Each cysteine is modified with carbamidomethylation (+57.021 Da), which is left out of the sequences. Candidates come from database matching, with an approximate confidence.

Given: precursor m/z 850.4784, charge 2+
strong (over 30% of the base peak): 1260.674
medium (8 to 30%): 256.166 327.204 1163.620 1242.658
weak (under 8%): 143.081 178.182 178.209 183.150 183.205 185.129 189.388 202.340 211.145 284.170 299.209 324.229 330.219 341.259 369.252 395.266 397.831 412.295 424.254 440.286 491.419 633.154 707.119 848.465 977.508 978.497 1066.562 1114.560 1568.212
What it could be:
  AALALPPNNQLALEHK, very likely, 90%
Mods: none; Chemical formula: C76H126N22O22; Precursor error: +0.3 ppm; Explained intensity: 84%; Bonds covered: 7 of 15; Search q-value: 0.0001; Order not shown by the fragments: N8-E14, H15-K16
Peak assignments:
284.170	y2 +HK
1066.562	y9
1163.620	y10 +P
1260.674	y11 +P
143.081	b2 +AA
256.166	b3 +L
327.204	b4 +A
440.286	b5 +L
1242.658	y11-H2O
299.209	a4
412.295	a5
183.150	internal LP-CO
185.129	internal AL
211.145	internal LP
369.252	internal ALAL
395.266	internal LALP

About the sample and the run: The study covers Spodoptera frugiperda and Trichoplusia ni. Recorded for this sample: strain: High Five; material: cells; extract: tryptic peptides, high pH reversed-phase prefractionated; method: MaxQuant Andromeda peak list, HCD FTMS. Digestion protease: trypsin. Charge deconvolution was applied to those fragments whose charge was readable.